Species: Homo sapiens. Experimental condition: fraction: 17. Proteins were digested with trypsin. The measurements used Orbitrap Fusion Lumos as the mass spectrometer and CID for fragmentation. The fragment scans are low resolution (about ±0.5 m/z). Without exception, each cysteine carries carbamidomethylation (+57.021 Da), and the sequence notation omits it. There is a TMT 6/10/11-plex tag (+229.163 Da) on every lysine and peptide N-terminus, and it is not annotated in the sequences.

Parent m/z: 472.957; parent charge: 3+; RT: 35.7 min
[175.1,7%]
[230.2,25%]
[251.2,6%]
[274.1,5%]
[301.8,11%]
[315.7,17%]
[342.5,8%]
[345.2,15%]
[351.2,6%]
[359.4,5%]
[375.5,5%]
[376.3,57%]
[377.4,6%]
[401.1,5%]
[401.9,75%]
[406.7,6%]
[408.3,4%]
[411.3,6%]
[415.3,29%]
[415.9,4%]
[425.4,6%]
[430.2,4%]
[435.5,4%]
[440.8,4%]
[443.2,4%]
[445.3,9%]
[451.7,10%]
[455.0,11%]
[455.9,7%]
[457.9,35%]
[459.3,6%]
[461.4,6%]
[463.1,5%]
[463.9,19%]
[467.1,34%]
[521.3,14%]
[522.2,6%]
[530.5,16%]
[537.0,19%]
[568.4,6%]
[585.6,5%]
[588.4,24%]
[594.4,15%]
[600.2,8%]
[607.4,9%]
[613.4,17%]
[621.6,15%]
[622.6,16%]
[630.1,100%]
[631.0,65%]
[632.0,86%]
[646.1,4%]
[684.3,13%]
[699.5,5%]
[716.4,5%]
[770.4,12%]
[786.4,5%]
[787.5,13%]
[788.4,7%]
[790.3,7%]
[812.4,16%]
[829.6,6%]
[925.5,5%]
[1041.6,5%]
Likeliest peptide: DREAQLVK - 99%
Modifications: only the fixed ones
Calculated monoisotopic mass: 1415.8502 Da
Intensity explained: 32%
Cleavages seen: 6 of 7
Protein match: Solute carrier family 12 member 6 (SLC12A6, Q9UHW9)
Organism: Homo sapiens
Residues the ladder does not order: L6-V7
Ion assignments:
[175.1,7%] (?)
[230.2,25%] (?)
[251.2,6%] (b2^2)
[274.1,5%] (?)
[301.8,11%] (?)
[315.7,17%] (b3^2)
[342.5,8%] (?)
[345.2,15%] (b1)
[351.2,6%] (b4^2)
[359.4,5%] (?)
[375.5,5%] (?)
[376.3,57%] (y1)
[377.4,6%] (y1 M+1)
[401.1,5%] (?)
[401.9,75%] (?)
[406.7,6%] (?)
[408.3,4%] (?)
[411.3,6%] (?)
[415.3,29%] (b5^2)
[415.9,4%] (?)
[425.4,6%] (?)
[430.2,4%] (?)
[435.5,4%] (?)
[440.8,4%] (?)
[443.2,4%] (?)
[445.3,9%] (?)
[451.7,10%] (?)
[455.0,11%] (?)
[455.9,7%] (?)
[457.9,35%] (?)
[459.3,6%] (?)
[461.4,6%] (?)
[463.1,5%] (?)
[463.9,19%] (?)
[467.1,34%] (precursor-18^3)
[521.3,14%] (b7^2)
[522.2,6%] (?)
[530.5,16%] (?)
[537.0,19%] (y7^2)
[568.4,6%] (?)
[585.6,5%] (?)
[588.4,24%] (y3)
[594.4,15%] (?)
[600.2,8%] (?)
[607.4,9%] (?)
[613.4,17%] (b3-17)
[621.6,15%] (?)
[622.6,16%] (?)
[630.1,100%] (?)
[631.0,65%] (?)
[632.0,86%] (?)
[646.1,4%] (?)
[684.3,13%] (b4-17)
[699.5,5%] (y4-17)
[716.4,5%] (y4)
[770.4,12%] (?)
[786.4,5%] (?)
[787.5,13%] (y5)
[788.4,7%] (y5 M+1)
[790.3,7%] (?)
[812.4,16%] (b5-17)
[829.6,6%] (b5)
[925.5,5%] (b6-17)
[1041.6,5%] (b7)